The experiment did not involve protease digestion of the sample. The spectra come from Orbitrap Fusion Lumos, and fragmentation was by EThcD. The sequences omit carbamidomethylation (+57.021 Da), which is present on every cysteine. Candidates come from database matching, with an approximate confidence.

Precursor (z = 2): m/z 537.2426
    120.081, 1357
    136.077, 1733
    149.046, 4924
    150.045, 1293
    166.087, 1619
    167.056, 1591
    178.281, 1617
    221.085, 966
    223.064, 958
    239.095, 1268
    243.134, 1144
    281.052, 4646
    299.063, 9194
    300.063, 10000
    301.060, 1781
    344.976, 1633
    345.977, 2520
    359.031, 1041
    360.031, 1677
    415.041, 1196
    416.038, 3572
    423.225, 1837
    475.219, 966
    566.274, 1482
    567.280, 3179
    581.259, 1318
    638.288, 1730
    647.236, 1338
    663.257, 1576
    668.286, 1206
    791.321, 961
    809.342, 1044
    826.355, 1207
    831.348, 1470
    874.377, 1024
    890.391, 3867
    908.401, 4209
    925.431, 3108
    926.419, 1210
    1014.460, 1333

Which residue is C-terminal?
It is phenylalanine (F).

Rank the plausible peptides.
EIYSGDGSVF
Confidence: 99%
Not ruled out: n/a

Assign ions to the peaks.
120.081 = immonium F, 136.077 = immonium Y, 166.087 = y1, 243.134 = b2, 423.225 = c3, 475.219 = b4-18, 566.274 = c5-1, 567.280 = c5, 581.259 = y6, 668.286 = y7, 791.321 = b8-18, 809.342 = b8, 826.355 = c8, 831.348 = y8, 890.391 = b9-18, 908.401 = b9, 925.431 = c9, 926.419 = y9-18

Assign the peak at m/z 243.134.
The peak at m/z 243.134 is b2: the first 2 residues (EI), charge 1+.

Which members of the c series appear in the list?
c3, c5, c8 and c9.